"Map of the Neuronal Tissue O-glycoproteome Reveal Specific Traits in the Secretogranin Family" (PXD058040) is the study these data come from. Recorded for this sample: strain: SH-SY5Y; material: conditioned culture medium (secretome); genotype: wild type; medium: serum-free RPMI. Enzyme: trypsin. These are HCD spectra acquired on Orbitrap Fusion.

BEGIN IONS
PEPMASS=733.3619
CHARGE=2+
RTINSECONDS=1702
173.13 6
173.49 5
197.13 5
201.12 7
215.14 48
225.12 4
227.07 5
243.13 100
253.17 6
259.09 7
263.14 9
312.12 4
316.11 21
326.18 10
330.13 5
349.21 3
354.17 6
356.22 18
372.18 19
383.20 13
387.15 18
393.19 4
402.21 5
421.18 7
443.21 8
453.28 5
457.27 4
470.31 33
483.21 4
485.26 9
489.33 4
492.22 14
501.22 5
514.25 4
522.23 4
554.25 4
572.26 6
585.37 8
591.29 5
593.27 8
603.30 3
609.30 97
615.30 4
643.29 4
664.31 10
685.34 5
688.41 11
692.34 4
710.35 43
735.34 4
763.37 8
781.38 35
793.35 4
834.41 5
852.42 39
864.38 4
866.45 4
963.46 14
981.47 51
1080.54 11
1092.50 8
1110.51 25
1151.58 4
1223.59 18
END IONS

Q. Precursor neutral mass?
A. Neutral mass = 2 × (m/z − 1.00728) = 1464.709 Da.

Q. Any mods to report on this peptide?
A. The answer is no.

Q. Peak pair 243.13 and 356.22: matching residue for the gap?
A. The difference is 113.09, which corresponds to leucine or isoleucine (L/I), residue mass 113.08.

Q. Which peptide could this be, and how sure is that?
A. LELEEAATPEGHAV (very strong)

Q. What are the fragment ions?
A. y3 +HAV = 326.18, y4 +G = 383.20, y6 +PE = 609.30, y7 +T = 710.35, y8 +A = 781.38, y9 +A = 852.42, y10 +E = 981.47, y11 +E = 1110.51, y12 +L = 1223.59, b2 +LE = 243.13, b3 +L = 356.22, b4 +E = 485.26, b6 +EA = 685.34, y6-H2O = 591.29, y7-H2O = 692.34, y8-H2O = 763.37, y9-H2O = 834.41, y10-H2O = 963.46, y11-H2O = 1092.50, y12-H2O^2 = 603.30, b2-H2O = 225.12, a2 = 215.14, a4 = 457.27, int(EE) = 259.09, int(EEA-H2O) = 312.12, int(EEA) = 330.13, int(ELE-H2O) = 354.17, int(ELE) = 372.18, int(PEGH) = 421.18, int(LEEA) = 443.21, int(PEGHA) = 492.22, int(ELEE) = 501.22